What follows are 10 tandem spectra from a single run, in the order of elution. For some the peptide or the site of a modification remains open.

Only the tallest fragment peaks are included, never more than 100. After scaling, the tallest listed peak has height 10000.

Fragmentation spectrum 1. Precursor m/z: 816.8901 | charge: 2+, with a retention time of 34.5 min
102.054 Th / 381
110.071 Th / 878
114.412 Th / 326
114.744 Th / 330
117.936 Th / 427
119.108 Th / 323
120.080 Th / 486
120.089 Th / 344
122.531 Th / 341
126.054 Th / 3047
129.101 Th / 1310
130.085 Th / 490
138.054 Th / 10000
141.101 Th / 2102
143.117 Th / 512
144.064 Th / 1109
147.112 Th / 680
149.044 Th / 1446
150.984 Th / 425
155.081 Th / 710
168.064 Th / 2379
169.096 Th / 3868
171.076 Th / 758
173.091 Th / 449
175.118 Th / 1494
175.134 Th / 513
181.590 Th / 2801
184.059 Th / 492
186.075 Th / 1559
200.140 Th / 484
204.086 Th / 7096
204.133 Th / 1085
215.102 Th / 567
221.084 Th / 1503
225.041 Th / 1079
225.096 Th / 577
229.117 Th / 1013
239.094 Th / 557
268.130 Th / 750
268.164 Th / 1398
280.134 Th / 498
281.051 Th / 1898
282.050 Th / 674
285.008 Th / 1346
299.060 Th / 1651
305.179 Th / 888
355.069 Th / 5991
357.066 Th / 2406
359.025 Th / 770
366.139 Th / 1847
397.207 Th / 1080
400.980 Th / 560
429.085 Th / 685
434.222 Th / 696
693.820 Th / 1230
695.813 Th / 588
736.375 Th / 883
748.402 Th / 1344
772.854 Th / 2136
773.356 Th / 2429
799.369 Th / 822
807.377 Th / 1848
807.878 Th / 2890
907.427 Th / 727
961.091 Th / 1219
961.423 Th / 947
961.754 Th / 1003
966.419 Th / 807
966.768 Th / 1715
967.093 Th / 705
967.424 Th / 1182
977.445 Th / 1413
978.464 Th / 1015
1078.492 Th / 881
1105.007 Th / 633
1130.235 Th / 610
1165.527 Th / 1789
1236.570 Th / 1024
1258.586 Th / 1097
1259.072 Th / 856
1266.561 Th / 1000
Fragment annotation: 147.11 -> y1+ +K, 204.13 -> y2+ +G, 305.18 -> y3+ +T, 434.22 -> y4+ +E, 977.45 -> y10+, 1078.49 -> y11+ +T, 1165.53 -> y12+ +S, 1236.57 -> y13+ +A, 169.10 -> b2+ +PA, 268.16 -> b3+ +V, 397.21 -> b4+ +E, 129.10 -> y1-H2O+, 130.09 -> y1-NH3+, 141.10 -> a2+, 807.88 -> p-H2O++, 102.05 -> imm E
Candidates:
1. PAVEASTGGEATQETGK [0.99]
Precursor mass error: +1.1 ppm
Matched intensity: 20%
Order taken from the database: P1-A2, G8-Q13

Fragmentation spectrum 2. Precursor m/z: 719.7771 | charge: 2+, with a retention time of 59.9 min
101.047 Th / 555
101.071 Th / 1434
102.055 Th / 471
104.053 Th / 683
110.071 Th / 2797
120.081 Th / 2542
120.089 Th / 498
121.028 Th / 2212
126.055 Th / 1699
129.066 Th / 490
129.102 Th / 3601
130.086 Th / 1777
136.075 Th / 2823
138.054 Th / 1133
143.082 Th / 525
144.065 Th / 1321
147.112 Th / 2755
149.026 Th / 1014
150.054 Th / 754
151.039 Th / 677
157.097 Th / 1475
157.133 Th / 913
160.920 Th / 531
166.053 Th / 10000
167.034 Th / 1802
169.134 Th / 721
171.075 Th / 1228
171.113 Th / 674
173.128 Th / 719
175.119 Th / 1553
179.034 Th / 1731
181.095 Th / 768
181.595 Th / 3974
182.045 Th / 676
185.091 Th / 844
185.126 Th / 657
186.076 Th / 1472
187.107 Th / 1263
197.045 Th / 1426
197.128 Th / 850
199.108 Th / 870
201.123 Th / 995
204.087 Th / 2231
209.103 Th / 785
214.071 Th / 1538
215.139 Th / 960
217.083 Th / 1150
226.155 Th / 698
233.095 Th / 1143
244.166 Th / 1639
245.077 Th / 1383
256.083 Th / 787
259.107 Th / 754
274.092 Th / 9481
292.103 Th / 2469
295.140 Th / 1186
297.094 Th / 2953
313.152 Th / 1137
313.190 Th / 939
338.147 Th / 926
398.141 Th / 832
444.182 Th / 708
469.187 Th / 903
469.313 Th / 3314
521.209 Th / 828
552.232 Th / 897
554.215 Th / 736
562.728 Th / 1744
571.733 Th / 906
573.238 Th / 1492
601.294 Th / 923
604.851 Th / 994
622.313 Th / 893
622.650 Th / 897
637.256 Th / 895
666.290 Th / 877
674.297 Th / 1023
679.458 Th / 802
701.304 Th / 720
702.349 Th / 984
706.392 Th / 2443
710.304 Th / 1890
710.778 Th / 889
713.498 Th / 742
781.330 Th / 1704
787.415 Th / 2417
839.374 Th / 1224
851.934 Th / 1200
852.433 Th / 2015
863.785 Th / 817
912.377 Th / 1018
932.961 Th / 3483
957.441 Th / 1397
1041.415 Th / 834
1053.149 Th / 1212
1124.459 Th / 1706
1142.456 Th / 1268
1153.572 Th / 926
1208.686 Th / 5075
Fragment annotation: 166.05 -> y1+ +M(ox), 297.09 -> y2+ +M, 398.14 -> y3+ +T, 185.09 -> b2+ +PS, 313.15 -> b3+ +Q, 573.24 -> b5+ +ME, 710.30 -> b6+ +H, 781.33 -> b7+ +A, 912.38 -> b8+ +M, 1041.42 -> b9+ +E, 521.21 -> b9++, 1142.46 -> b10+ +T, 571.73 -> b10++, 637.26 -> b11++ +M, 233.10 -> y2-CH4SO+, 295.14 -> b3-H2O+, 1124.46 -> b10-H2O+, 562.73 -> b10-H2O++, 157.10 -> a2+, 710.78 -> p-H2O++, 338.15 -> internal-EHA, 469.19 -> internal-MEHA, 101.07 -> imm Q, 102.06 -> imm E, 104.05 -> imm M, 110.07 -> imm H
Candidates:
1. PSQMEHAMETMM(ox) [0.98]
Precursor mass error: -0.0 ppm
Matched intensity: 28%
Order taken from the database: P1-S2, M4-E5

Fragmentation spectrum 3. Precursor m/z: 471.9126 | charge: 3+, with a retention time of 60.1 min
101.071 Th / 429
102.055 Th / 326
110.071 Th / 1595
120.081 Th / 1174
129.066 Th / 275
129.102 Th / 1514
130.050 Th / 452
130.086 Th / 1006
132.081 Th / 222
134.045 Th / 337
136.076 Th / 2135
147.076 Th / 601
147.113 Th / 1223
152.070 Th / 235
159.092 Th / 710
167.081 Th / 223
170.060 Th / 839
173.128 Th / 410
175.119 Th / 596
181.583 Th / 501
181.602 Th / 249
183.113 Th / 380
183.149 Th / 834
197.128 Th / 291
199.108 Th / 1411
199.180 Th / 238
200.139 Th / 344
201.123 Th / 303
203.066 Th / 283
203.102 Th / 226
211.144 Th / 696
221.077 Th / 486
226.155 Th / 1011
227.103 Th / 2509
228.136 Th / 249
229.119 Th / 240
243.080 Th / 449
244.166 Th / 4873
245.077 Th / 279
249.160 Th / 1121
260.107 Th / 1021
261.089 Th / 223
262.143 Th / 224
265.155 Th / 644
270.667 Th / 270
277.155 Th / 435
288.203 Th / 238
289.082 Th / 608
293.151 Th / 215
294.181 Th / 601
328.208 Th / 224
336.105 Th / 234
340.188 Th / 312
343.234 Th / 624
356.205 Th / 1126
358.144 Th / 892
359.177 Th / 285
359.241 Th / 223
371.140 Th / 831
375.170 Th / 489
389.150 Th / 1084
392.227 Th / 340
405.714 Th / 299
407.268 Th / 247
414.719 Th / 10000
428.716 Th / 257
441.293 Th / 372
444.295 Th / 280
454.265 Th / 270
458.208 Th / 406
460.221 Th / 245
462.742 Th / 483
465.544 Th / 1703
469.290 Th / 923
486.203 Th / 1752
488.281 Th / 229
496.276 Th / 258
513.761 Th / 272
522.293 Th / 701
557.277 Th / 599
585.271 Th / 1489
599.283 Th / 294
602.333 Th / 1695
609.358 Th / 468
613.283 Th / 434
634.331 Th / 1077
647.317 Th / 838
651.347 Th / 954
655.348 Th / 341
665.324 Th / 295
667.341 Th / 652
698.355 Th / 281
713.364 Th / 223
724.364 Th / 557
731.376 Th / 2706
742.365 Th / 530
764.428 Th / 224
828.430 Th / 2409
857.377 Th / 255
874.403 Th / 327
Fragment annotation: 147.08 -> y1+ +Q, 874.40 -> y7+, 356.21 -> b3+ +RAQ, 469.29 -> b4+ +L, 270.67 -> b5++ +A, 655.35 -> b6+ +D, 513.76 -> b9++ +SFH, 634.33 -> b11++ +LQ, 129.07 -> y1-H2O+, 130.05 -> y1-NH3+, 857.38 -> y7-NH3+, 328.21 -> a3+, 441.29 -> a4+, 101.07 -> imm Q, 110.07 -> imm H, 120.08 -> imm F
Candidates:
1. RAQLADSFHLQQ [0.50]

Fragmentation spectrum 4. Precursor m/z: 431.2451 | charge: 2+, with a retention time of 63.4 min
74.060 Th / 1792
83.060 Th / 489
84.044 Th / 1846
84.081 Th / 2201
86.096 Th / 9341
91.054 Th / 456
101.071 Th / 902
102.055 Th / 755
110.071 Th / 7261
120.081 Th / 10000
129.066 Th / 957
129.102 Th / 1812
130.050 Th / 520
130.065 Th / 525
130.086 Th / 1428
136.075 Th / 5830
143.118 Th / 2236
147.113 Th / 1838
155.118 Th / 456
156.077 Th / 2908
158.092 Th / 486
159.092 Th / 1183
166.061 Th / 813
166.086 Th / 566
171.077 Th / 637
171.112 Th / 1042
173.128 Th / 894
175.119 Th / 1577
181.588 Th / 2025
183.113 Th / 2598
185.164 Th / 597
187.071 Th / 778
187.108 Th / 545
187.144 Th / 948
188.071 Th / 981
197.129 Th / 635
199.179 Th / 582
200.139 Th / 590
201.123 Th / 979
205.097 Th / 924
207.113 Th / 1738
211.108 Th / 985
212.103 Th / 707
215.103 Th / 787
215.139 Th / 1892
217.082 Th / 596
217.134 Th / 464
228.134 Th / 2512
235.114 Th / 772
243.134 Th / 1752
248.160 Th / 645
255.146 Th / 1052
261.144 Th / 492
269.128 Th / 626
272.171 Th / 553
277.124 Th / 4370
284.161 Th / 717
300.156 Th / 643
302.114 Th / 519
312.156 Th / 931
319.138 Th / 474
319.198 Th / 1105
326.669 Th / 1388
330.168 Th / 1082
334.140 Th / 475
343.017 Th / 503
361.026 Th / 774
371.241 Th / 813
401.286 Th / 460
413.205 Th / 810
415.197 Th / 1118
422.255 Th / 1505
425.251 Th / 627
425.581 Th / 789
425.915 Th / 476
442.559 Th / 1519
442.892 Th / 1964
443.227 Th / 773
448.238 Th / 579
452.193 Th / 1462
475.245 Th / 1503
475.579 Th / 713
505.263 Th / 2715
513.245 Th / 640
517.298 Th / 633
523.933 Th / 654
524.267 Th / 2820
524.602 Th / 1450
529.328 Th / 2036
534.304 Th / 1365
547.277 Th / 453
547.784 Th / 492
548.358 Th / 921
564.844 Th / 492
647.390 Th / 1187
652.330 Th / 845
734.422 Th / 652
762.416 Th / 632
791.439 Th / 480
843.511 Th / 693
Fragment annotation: 175.12 -> y1+ +R, 272.17 -> y2+ +P, 371.24 -> y3+ +V, 534.30 -> y4+ +Y, 647.39 -> y5+ +L, 762.42 -> y6+ +D, 215.10 -> b2+ +VD, 158.09 -> y1-NH3+, 255.15 -> y2-NH3+, 187.11 -> a2+, 86.10 -> imm L/I, 136.08 -> imm Y
Candidates:
1. VDLYVPR [0.90]
Precursor mass error: +0.1 ppm
Matched intensity: 18%
Order taken from the database: none

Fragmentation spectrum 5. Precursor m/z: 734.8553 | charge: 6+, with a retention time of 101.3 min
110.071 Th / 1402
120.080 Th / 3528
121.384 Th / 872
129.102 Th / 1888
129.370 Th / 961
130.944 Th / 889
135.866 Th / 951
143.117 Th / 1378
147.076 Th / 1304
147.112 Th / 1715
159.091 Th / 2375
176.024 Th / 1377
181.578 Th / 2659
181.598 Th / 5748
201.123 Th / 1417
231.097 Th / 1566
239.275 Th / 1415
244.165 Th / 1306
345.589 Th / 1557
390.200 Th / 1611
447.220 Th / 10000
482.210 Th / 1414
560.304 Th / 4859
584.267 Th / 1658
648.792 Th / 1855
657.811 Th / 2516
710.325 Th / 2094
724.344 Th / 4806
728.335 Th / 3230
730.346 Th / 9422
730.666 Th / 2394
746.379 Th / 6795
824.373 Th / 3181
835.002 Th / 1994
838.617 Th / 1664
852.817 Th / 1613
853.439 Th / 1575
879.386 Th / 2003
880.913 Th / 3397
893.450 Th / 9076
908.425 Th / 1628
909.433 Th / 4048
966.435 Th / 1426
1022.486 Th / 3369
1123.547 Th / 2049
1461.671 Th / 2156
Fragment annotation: 147.11 -> y1+ +K, 390.20 -> y3+ +NE, 746.38 -> y6+ +QDL, 893.45 -> y7+ +F, 447.22 -> y7++, 1022.49 -> y8+ +E, 853.44 -> b15++, 129.10 -> y1-H2O+, 730.35 -> internal-PEFQDL, 120.08 -> imm F
Candidates:
1. KSVEVNFTESLLRMAADDVEEYMIERPEPEFQDLNEK picked at isotope +3 [0.60]

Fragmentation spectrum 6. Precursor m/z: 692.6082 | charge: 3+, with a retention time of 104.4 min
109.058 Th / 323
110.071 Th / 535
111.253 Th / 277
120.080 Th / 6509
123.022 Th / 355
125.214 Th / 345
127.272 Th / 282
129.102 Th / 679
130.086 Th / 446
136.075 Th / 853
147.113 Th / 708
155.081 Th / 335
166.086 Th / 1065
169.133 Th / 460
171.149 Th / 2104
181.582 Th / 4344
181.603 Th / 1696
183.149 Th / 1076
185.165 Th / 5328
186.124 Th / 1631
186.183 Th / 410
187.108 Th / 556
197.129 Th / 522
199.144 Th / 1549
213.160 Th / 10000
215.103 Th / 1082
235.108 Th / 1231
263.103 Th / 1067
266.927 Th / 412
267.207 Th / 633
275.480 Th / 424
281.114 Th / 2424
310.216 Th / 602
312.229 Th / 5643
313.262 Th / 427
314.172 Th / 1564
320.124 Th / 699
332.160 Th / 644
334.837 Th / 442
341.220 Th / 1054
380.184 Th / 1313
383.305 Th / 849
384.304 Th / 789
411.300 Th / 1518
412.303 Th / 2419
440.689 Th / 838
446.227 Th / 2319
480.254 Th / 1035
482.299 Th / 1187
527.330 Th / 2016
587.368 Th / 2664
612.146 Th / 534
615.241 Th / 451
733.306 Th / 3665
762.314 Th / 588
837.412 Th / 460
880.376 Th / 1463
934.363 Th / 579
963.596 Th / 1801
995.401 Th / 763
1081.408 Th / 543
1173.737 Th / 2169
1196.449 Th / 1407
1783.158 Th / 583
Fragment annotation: 147.11 -> y1+ +K, 446.23 -> y4+ +PSD, 733.31 -> y7+ +GDD, 880.38 -> y8+ +F, 440.69 -> y8++, 995.40 -> y9+ +D, 615.24 -> b8+, 762.31 -> b9+ +F, 934.36 -> b11+ +DG, 1081.41 -> b12+ +F, 1196.45 -> b13+ +D, 129.10 -> y1-H2O+, 130.09 -> y1-NH3+, 166.09 -> y3-H2O++, 215.10 -> y4-NH3++, 320.12 -> internal-FDG, 120.08 -> imm F
Candidates:
1. AGGDAGDAFDGFDFGDDPSDK [0.90]
Precursor mass error: -0.0 ppm
Matched intensity: 26%
Order taken from the database: A1-A8, D10-G11, G15-D17, P18-D20

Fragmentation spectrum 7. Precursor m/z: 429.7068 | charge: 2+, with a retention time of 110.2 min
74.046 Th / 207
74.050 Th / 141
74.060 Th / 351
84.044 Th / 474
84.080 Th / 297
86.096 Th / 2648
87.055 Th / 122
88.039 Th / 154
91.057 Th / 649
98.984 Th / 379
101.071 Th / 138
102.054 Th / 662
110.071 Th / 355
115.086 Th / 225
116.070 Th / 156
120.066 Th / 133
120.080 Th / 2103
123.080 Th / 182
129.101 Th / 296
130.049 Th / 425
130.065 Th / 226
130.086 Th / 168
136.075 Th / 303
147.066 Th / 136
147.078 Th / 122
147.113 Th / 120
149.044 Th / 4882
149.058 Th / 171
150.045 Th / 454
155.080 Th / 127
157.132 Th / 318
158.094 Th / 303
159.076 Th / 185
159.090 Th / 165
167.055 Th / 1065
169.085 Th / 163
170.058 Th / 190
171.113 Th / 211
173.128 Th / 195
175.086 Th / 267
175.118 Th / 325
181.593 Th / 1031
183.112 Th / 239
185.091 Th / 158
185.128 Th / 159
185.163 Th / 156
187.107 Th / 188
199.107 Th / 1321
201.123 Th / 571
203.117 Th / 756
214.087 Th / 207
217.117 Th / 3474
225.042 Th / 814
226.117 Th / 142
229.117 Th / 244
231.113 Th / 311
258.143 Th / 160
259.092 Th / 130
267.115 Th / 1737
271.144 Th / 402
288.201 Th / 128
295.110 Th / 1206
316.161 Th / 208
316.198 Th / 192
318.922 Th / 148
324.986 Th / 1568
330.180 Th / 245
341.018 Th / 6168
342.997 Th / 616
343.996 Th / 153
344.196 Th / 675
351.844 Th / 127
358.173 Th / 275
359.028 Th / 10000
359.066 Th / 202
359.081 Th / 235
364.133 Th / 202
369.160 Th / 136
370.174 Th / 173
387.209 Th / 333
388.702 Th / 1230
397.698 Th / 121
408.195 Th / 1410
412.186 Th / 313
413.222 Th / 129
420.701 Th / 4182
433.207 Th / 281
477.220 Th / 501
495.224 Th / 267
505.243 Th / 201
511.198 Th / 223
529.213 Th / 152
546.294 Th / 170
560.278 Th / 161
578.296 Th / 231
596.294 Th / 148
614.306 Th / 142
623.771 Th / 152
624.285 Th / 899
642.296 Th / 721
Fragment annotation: 120.07 -> y1+ +T, 217.12 -> y2+ +P, 295.11 -> b2+ +M(ox)F, 408.20 -> b3+ +L, 495.22 -> b4+ +S, 642.30 -> b5+ +F, 102.05 -> y1-H2O+, 199.11 -> y2-H2O+, 433.21 -> y4-H2O+, 546.29 -> y5-H2O+, 231.11 -> b2-CH4SO+, 344.20 -> b3-CH4SO+, 477.22 -> b4-H2O+, 578.30 -> b5-CH4SO+, 624.29 -> b5-H2O+, 267.12 -> a2+, 420.70 -> p-H2O++, 74.06 -> imm T, 86.10 -> imm L/I, 120.08 -> imm F
Candidates:
1. M(ox)FLSFPT [0.98]
Precursor mass error: -0.3 ppm
Matched intensity: 35%
Order taken from the database: M1-F2

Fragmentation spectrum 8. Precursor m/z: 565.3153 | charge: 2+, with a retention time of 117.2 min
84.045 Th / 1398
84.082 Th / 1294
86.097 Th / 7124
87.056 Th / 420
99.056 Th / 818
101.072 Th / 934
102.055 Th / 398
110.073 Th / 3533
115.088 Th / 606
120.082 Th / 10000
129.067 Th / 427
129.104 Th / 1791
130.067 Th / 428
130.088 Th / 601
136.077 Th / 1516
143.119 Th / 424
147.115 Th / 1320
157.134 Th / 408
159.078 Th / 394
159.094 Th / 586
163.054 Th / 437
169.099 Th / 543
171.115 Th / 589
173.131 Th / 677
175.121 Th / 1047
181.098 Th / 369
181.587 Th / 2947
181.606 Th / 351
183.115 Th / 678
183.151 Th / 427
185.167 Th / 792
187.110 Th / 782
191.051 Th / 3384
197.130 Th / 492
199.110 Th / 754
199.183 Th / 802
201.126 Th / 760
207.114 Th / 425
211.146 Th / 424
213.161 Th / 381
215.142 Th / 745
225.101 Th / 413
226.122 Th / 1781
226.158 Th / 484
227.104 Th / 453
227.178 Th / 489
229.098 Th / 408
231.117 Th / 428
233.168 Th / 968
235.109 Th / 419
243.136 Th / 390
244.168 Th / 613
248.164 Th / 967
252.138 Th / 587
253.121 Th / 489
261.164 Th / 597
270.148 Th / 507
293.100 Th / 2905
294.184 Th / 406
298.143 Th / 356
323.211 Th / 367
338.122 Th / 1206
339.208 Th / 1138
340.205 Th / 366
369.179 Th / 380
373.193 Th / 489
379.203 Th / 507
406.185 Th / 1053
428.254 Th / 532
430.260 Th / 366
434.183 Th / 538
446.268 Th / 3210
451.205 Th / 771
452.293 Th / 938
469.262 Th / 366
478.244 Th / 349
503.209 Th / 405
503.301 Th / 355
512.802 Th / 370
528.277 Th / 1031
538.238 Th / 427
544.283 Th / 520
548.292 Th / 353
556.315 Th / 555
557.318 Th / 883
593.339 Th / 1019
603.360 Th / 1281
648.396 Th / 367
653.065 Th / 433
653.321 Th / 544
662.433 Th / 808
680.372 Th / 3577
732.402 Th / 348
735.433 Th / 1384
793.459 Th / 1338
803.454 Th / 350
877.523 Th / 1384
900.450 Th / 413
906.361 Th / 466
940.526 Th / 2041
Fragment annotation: 253.12 -> y2+ +FS, 211.15 -> b2+ +LP, 339.21 -> b3+ +Q, 452.29 -> b4+ +L, 662.43 -> b6+ +PI, 877.52 -> b8+ +TN, 235.11 -> y2-H2O+, 183.15 -> a2+, 556.32 -> p-H2O++, 84.05 -> imm Q-NH3, 86.10 -> imm L/I, 87.06 -> imm N, 101.07 -> imm Q, 120.08 -> imm F
Candidates:
1. LPQLPITNFS [0.40]

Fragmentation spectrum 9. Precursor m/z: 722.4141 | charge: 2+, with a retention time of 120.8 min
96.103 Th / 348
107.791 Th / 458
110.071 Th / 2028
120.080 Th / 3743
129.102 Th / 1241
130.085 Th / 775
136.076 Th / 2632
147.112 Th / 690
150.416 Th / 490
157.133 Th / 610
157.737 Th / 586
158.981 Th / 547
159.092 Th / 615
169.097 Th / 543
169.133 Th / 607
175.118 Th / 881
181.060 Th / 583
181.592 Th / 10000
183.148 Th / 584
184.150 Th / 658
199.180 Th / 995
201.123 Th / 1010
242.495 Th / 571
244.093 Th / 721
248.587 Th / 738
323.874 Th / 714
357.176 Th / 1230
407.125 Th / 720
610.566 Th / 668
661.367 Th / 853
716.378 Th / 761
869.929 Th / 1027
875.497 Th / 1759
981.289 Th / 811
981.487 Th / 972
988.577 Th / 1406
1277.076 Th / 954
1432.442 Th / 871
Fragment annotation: 175.12 -> y1+ +R, 661.37 -> y5+, 875.50 -> y7+ +TL, 988.58 -> y8+ +I, 244.09 -> b2+ +QD, 357.18 -> b3+ +L, 120.08 -> imm F
Candidates:
1. QDLVITLPFELR [0.99]
Precursor mass error: +0.2 ppm
Matched intensity: 23%
Order taken from the database: Q1-D2, T6-L7, P8-L11

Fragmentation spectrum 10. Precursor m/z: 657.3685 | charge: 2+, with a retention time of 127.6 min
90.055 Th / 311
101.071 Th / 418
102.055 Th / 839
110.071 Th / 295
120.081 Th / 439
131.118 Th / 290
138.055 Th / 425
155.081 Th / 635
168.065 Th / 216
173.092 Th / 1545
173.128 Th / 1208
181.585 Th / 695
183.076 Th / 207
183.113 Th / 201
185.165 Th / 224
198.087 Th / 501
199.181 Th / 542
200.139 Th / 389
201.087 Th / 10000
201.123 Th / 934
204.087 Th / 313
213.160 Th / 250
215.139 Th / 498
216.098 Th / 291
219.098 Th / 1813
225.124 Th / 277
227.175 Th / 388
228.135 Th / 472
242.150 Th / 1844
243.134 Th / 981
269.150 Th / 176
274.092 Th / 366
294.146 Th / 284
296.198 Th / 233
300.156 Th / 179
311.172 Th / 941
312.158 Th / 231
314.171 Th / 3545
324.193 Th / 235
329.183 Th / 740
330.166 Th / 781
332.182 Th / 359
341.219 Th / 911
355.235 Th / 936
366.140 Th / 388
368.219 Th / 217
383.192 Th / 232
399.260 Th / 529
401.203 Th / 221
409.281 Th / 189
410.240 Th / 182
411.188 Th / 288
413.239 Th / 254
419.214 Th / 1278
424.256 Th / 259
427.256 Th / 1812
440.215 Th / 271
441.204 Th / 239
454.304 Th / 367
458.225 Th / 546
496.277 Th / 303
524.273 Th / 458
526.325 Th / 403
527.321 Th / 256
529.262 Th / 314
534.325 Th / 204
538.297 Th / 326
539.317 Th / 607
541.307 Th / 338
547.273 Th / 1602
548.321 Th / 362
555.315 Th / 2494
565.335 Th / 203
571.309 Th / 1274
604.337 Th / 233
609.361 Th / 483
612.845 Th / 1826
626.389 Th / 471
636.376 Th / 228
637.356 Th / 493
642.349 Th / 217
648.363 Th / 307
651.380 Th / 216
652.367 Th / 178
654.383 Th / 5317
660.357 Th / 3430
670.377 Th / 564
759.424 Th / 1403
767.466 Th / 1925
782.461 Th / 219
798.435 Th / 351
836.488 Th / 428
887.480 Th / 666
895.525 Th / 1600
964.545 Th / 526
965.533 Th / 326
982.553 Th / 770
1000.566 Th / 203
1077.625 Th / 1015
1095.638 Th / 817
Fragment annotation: 90.06 -> y1+ +A, 219.10 -> y2+ +E, 332.18 -> y3+ +L, 419.21 -> y4+ +S, 547.27 -> y5+ +Q, 660.36 -> y6+ +L, 759.42 -> y7+ +V, 887.48 -> y8+ +Q, 1000.57 -> y9+ +L, 201.09 -> b2+ +AE, 314.17 -> b3+ +L, 427.26 -> b4+ +L, 555.32 -> b5+ +Q, 654.38 -> b6+ +V, 767.47 -> b7+ +L, 895.53 -> b8+ +Q, 982.55 -> b9+ +S, 1095.64 -> b10+ +L, 401.20 -> y4-H2O+, 529.26 -> y5-H2O+, 642.35 -> y6-H2O+, 183.08 -> b2-H2O+, 636.38 -> b6-H2O+, 637.36 -> b6-NH3+, 964.55 -> b9-H2O+, 965.53 -> b9-NH3+, 1077.63 -> b10-H2O+, 173.09 -> a2+, 399.26 -> a4+, 527.32 -> a5+, 626.39 -> a6+, 648.36 -> p-H2O++, 173.13 -> internal-SL-CO, 183.11 -> internal-SL-H2O, 185.17 -> internal-VL-CO, 198.09 -> internal-QS-H2O, 199.18 -> internal-LL-CO, 200.14 -> internal-QV-CO, 201.12 -> internal-SL, 213.16 -> internal-VL, 215.14 -> internal-EL-CO, 216.10 -> internal-QS, 225.12 -> internal-EL-H2O, 227.18 -> internal-LL, 228.14 -> internal-QV, 242.15 -> internal-LQ, 243.13 -> internal-EL, 311.17 -> internal-LQS-H2O, 312.16 -> internal-SLE-H2O, 329.18 -> internal-LQS, 330.17 -> internal-SLE, 341.22 -> internal-LQV, 355.24 -> internal-LLQ, 454.30 -> internal-LLQV, 458.23 -> internal-QSLE, 101.07 -> imm Q, 102.06 -> imm E
Candidates:
1. AELLQVLQSLEA [0.99]
Precursor mass error: -1.1 ppm
Matched intensity: 79%
Order taken from the database: A1-E2

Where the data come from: Sample from Homo sapiens. The proteins had been digested by trypsin. The mass spectrometer used was Orbitrap Eclipse, with HCD as the fragmentation method.